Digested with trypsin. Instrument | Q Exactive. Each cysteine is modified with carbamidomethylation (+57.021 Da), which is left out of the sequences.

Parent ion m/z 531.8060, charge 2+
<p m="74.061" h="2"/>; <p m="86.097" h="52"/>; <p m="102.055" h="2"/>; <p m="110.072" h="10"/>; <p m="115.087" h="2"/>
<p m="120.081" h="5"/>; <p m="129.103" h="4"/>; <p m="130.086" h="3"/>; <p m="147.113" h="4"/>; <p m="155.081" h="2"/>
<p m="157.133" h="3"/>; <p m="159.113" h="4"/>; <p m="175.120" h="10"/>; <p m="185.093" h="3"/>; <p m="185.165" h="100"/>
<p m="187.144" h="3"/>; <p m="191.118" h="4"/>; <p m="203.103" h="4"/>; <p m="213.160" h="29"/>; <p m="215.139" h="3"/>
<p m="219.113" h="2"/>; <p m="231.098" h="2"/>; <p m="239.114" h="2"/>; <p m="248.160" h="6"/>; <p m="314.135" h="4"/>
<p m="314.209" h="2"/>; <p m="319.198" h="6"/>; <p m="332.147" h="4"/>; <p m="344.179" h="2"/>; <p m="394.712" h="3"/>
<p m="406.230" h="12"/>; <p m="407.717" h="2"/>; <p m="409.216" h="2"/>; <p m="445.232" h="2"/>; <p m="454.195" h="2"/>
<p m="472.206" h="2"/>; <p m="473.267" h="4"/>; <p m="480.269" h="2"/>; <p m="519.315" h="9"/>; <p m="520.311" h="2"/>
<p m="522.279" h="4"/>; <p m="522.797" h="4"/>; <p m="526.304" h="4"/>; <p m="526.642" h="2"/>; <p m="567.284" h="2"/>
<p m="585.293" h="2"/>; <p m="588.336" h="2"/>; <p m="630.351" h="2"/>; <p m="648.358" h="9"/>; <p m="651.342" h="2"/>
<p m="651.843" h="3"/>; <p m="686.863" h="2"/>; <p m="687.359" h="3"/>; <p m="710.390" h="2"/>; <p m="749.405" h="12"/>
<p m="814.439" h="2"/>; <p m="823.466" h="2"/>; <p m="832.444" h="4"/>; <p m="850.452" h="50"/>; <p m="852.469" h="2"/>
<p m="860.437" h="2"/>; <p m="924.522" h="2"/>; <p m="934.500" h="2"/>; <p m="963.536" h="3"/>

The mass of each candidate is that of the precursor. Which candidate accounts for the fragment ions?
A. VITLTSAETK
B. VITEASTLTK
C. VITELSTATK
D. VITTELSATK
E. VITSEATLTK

Candidate D, VITTELSATK.

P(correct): 0.99
Ion assignments: 74.061: immonium T, 86.097: immonium L/I, 102.055: immonium E, 129.103: y1-H2O+, 130.086: y1-NH3+, 147.113: y1+, 185.093: internal TT-H2O, 185.165: a2+, 187.144: internal IT-CO, 203.103: internal TT, 213.160: b2+, 215.139: internal IT, 231.098: internal TE, 248.160: y2+, 314.135: internal TTE-H2O, 314.209: b3+, 319.198: y3+, 332.147: internal TTE, 406.230: y4+, 445.232: internal ITTE, 473.267: y9-H2O++, 519.315: y5+, 522.797: precursor-H2O++, 630.351: y6-H2O+, 648.358: y6+, 749.405: y7+, 832.444: y8-H2O+, 850.452: y8+, 963.536: y9+